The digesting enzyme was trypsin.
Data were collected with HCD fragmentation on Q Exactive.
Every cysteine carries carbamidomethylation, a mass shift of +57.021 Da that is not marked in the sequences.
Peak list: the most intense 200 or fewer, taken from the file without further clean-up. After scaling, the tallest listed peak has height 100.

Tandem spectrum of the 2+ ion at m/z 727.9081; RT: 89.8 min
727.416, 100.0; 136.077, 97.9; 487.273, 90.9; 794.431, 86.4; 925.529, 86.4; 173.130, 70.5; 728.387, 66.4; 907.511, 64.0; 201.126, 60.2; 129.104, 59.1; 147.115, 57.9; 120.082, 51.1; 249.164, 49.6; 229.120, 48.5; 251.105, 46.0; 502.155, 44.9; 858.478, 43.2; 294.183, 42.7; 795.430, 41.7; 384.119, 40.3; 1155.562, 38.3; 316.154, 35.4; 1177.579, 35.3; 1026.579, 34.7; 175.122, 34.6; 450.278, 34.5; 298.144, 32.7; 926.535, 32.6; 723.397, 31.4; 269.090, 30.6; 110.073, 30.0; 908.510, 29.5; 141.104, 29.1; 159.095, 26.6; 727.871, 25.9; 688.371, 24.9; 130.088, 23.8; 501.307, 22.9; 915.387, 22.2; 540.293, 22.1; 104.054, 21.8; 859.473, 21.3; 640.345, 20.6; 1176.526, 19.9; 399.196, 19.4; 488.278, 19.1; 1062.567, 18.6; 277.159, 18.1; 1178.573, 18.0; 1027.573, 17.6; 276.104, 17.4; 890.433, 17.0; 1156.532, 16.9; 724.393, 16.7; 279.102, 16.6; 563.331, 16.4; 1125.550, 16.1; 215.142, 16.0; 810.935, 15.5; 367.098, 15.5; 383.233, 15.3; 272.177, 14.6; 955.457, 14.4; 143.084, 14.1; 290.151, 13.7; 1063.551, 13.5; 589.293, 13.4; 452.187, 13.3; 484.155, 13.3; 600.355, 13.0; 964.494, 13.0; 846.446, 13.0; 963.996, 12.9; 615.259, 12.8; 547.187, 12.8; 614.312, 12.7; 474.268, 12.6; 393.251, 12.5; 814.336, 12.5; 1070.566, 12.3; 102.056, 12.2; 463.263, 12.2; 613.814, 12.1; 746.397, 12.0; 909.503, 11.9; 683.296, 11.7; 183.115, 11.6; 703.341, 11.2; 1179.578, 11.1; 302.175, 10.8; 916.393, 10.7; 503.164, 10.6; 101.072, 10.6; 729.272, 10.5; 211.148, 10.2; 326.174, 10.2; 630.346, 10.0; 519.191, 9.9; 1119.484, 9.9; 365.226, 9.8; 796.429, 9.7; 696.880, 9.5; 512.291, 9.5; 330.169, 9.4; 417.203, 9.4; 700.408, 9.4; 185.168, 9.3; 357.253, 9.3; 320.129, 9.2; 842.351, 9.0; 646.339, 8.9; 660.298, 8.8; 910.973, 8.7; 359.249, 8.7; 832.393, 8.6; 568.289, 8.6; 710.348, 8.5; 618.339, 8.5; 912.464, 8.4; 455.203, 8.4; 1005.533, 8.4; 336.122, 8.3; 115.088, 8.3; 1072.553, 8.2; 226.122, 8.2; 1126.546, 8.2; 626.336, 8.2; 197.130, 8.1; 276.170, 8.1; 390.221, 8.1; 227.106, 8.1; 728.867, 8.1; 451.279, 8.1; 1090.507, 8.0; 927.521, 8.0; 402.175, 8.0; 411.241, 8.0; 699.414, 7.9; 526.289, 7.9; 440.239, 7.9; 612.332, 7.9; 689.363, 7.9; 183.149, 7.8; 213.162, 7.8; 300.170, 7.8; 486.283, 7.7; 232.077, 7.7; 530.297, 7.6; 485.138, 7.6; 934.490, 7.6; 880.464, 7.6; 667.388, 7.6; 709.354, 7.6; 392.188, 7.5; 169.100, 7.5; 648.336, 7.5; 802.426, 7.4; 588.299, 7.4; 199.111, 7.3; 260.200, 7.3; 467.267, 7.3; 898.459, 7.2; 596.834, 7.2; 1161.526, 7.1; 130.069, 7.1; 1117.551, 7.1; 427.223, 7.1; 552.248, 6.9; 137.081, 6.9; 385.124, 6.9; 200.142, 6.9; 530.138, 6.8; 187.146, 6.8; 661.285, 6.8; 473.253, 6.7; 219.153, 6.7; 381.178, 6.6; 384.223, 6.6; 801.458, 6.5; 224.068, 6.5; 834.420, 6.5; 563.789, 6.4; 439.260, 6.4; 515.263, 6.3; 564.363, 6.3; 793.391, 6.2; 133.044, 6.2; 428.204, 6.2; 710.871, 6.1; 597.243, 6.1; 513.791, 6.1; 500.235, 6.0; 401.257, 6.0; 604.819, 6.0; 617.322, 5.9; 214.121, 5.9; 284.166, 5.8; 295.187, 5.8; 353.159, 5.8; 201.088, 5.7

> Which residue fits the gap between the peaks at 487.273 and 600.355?
gap=113.082; residue=leucine or isoleucine (L/I); residue mass=113.084

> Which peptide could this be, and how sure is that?
LDSITPEVLPGWK
P(correct): 99%

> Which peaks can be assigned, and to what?
102.056 immonium E, 129.104 y1-H2O, 130.088 y1-NH3, 147.115 y1, 159.095 immonium W, 201.126 a2, 229.120 b2, 284.166 SIT-H2O internal, 298.144 b3-H2O, 302.175 SIT internal, 316.154 b3, 326.174 PEV internal, 390.221 y3, 417.203 DSIT internal, 427.223 TPEV internal, 439.260 PEVL internal, 463.263 y8^2+, 487.273 y4, 488.278 y4 isotope, 513.791 y9^2+, 530.297 b5, 600.355 y5, 907.511 y8-H2O, 908.510 y8-H2O isotope, 925.529 y8, 926.535 y8 isotope, 1026.579 y9

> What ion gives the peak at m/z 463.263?
Ion: y8^2+. m/z: 463.263. Corresponds to the last 8 residues (PEVLPGWK), charge 2+.

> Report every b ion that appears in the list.
b2, b3 and b5.